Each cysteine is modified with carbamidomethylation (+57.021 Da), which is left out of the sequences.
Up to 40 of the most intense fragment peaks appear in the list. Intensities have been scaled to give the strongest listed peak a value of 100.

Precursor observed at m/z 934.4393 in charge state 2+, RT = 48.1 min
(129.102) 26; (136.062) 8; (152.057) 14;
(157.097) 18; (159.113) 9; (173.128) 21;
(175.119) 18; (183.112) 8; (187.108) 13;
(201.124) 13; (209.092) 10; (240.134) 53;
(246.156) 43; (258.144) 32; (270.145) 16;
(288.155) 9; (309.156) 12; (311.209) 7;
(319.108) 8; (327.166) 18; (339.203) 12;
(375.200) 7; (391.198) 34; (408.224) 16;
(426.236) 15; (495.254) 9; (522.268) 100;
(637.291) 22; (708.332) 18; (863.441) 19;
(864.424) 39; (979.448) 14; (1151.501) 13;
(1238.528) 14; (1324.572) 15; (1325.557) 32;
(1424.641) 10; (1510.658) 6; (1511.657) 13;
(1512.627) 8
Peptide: GVTVSVSSGDDGVAN(deam)FEAR
Conf.: 0.99
Elemental formula: C77H122N22O32; Intensity explained: 76%; Cleavages seen: 15 of 18; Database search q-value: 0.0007; From protein: Tripeptidyl peptidase I (PROFUN_10741, A0A2P6N7X9); Position in protein: 343-361; Taxon: Planoprotostelium fungivorum
Fragment annotation: 175.12 = y1, 246.16 = y2, 375.20 = y3, 522.27 = y4, 637.29 = y5, 708.33 = y6, 864.42 = y8, 979.45 = y9, 1151.50 = y11, 1238.53 = y12, 1325.56 = y13, 1424.64 = y14, 1511.66 = y15, 157.10 = b2, 258.14 = b3, 240.13 = b3-H2O, 339.20 = b4-H2O, 426.24 = b5-H2O, 129.10 = a2, 159.11 = internal VS-CO, 173.13 = internal VT-CO, 183.11 = internal VT-H2O, 187.11 = internal VS, 201.12 = internal VT, 270.15 = internal TVS-H2O, 288.16 = internal TVS

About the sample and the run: The digesting enzyme was trypsin. The mass spectrometer used for acquisition was Q Exactive HF.